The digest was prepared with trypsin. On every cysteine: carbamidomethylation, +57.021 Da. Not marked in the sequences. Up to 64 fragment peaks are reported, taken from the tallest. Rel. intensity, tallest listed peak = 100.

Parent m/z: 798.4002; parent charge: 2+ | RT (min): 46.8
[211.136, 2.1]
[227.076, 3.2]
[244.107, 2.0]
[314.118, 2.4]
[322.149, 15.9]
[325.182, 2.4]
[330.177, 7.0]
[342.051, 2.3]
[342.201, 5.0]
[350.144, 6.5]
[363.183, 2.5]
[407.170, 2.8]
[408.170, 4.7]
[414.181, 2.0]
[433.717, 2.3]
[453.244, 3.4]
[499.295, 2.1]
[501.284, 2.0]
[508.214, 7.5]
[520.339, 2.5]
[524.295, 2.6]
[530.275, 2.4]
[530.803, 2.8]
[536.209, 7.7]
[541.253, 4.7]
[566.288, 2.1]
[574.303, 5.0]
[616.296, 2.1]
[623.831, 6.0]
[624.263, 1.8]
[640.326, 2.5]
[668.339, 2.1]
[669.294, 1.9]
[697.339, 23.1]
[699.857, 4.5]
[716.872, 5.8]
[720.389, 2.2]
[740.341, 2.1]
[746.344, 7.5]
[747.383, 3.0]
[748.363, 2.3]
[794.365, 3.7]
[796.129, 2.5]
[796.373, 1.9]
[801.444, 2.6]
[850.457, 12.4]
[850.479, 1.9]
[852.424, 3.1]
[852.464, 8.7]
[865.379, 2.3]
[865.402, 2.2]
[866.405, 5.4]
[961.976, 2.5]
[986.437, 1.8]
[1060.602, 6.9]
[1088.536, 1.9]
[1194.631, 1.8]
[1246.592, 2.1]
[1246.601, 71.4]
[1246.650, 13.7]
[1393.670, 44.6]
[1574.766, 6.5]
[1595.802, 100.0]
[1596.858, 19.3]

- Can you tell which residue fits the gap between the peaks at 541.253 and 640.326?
  The observed gap, 99.073, agrees with the residue mass of valine (V), 99.068.

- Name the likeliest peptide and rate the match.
  YWGEPIPIVHCPK
Est. probability: 99%
Could also be: none

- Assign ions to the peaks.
  a(2) (322.149); b(2) (350.144); b(3) (407.170); a(4) (508.214); y(9) 2+ (530.803); b(4) (536.209); y(4) (541.253); y(11) 2+ (623.831); y(5) (640.326); y(12) 2+ (716.872); b(6) (746.344); y(7) (850.457); y(9) (1060.602); y(11) (1246.650); precursor (1595.802)
Probable co-eluting peptide: VTFPGAGVAGICTSEK, charge 2, m/z 797.40; its peaks: y(5) (624.263); y(7) (794.365); y(8) (865.402); y(13) (1246.601); y(14) (1393.670)